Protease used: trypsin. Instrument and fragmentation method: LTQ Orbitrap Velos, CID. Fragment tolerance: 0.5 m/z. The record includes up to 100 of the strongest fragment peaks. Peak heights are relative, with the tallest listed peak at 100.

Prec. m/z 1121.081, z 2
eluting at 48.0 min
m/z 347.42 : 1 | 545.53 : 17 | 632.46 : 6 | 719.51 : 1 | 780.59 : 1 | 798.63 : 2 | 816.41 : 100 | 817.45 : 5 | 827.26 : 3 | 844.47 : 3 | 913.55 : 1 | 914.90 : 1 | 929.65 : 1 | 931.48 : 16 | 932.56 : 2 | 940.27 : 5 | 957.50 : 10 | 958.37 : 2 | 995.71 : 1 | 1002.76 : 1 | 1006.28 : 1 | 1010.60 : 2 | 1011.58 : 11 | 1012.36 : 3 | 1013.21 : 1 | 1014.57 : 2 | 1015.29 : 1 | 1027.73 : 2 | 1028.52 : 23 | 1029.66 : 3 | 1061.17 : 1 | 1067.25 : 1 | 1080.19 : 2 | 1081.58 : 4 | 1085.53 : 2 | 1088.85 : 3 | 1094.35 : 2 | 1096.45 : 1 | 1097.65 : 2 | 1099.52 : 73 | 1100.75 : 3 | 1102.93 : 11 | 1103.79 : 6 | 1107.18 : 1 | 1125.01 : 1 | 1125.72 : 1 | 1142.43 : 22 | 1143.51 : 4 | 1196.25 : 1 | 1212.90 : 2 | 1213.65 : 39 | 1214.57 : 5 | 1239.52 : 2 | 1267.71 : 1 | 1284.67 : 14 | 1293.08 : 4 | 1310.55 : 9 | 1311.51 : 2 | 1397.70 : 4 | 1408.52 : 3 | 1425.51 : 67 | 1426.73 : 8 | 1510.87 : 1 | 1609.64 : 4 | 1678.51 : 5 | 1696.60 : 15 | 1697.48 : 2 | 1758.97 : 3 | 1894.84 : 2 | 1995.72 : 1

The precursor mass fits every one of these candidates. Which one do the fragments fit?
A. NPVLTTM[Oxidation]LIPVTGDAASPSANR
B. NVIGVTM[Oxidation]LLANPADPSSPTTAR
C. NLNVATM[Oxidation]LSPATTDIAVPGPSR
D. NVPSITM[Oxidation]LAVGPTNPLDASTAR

Answer: B, NVIGVTM[Oxidation]LLANPADPSSPTTAR.

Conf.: 0.99
Assignments: {"545.53": "y5", "632.46": "y6", "816.41": "y8", "931.48": "y9", "1099.52": "y11", "1213.65": "y12", "1284.67": "y13", "1758.97": "y17", "1014.57": "y20++", "844.47": "b8", "957.50": "b9", "1028.52": "b10", "1142.43": "b11", "1310.55": "b13", "1425.51": "b14", "1609.64": "b16", "1696.60": "b17", "1081.58": "y11-H2O", "827.26": "b8-NH3", "1010.60": "b10-H2O", "1011.58": "b10-NH3", "1408.52": "b14-NH3", "817.45": "y8 M+1", "932.56": "y9 M+1", "958.37": "b9 M+1", "1029.66": "b10 M+1", "1143.51": "b11 M+1", "1214.57": "y12 M+1", "1311.51": "b13 M+1", "1697.48": "b17 M+1"}